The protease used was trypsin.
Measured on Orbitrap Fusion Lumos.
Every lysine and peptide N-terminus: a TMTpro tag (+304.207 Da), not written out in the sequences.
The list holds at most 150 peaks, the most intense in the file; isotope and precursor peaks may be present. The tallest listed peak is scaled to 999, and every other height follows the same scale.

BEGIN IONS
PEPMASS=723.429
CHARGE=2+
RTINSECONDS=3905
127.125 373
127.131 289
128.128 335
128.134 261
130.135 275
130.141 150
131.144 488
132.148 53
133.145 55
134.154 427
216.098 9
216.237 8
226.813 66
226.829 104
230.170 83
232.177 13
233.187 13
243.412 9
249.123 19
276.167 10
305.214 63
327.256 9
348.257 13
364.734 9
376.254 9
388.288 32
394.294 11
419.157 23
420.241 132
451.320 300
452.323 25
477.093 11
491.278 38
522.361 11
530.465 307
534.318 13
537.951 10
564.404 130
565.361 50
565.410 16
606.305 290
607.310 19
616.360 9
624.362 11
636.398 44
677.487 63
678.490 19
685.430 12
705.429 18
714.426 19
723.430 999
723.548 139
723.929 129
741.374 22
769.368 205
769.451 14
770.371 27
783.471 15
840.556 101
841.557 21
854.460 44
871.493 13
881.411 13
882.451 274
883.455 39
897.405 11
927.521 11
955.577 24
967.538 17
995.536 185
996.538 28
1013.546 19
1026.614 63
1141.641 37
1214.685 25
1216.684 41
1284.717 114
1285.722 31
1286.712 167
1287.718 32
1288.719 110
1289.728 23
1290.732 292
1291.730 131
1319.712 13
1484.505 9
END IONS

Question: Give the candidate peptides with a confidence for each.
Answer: DADYLIK
Conf.: firm
Alternatives: none in contention

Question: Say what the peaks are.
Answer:
mz,ion
451.32,y1
564.40,y2
677.49,y3
840.56,y4
955.58,y5
1026.61,y6
420.24,b1
491.28,b2
606.31,b3
769.37,b4
882.45,b5
995.54,b6
741.37,a4
854.46,a5
967.54,a6
714.43,prec-H2O++
723.43,prec++
305.21,whole tag
127.13,tag reporter
127.13,tag reporter
128.13,tag reporter
128.13,tag reporter
130.14,tag reporter
130.14,tag reporter
131.14,tag reporter
132.15,tag reporter
133.15,tag reporter
134.15,tag reporter
452.32,y1 iso1
565.41,y2 iso1
607.31,b3 iso1
678.49,y3 iso1
723.93,prec++ iso1
770.37,b4 iso1
841.56,y4 iso1
883.46,b5 iso1
996.54,b6 iso1

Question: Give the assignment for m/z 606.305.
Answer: The peak at m/z 606.305 comes from b3, that is, the first 3 residues (DAD), charge 1+.

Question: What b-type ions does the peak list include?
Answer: b1, b2, b3, b4, b5 and b6.

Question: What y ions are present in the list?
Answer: y1, y2, y3, y4, y5 and y6.